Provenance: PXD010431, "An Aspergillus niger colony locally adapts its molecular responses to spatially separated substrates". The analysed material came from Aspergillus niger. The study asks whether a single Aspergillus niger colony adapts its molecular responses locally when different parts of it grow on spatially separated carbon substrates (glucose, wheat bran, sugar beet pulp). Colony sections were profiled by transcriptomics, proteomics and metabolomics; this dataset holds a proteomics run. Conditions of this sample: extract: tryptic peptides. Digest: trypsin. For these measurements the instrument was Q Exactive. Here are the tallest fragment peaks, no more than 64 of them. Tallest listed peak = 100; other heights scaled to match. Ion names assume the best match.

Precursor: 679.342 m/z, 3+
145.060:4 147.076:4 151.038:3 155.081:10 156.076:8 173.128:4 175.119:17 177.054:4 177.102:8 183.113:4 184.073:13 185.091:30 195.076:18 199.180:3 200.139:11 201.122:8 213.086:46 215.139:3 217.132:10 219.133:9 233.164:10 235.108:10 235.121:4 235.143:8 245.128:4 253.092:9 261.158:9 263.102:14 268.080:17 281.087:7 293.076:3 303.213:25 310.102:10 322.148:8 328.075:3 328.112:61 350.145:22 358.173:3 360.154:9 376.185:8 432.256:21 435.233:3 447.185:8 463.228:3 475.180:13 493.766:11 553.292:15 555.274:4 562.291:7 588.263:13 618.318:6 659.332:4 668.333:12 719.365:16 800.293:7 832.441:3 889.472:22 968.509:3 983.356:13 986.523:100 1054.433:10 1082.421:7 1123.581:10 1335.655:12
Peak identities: [(175.119, "y1 +R"), (303.213, "y2 +K"), (432.256, "y3 +E"), (618.318, "y5 +AD"), (719.365, "y6 +T"), (832.441, "y7 +L"), (889.472, "y8 +G"), (986.523, "y9 +P"), (493.766, "y9^2"), (1123.581, "y10 +H"), (562.291, "y10^2"), (1335.655, "y12 +PD"), (668.333, "y12^2"), (213.086, "b2 +DP"), (328.112, "b3 +D"), (475.180, "b4 +F"), (588.263, "b5 +L"), (968.509, "y9-H2O"), (553.292, "y10-H2O^2"), (195.076, "b2-H2O"), (310.102, "b3-H2O"), (185.091, "a2"), (447.185, "a4"), (155.081, "internal PG"), (215.139, "internal LT"), (233.164, "internal FL-CO"), (235.108, "internal DF-CO"), (253.092, "internal DH"), (261.158, "internal FL"), (263.102, "internal DF"), (350.145, "internal PDH"), (360.154, "internal PDF"), (376.185, "internal DFL"), (463.228, "internal IPDH"), (555.274, "internal PGLTAD")]
Leading candidate: DPDFLIPDHPGLTADEKR
Reliability: firm
Modified residues: none | Bond coverage: 14 of 17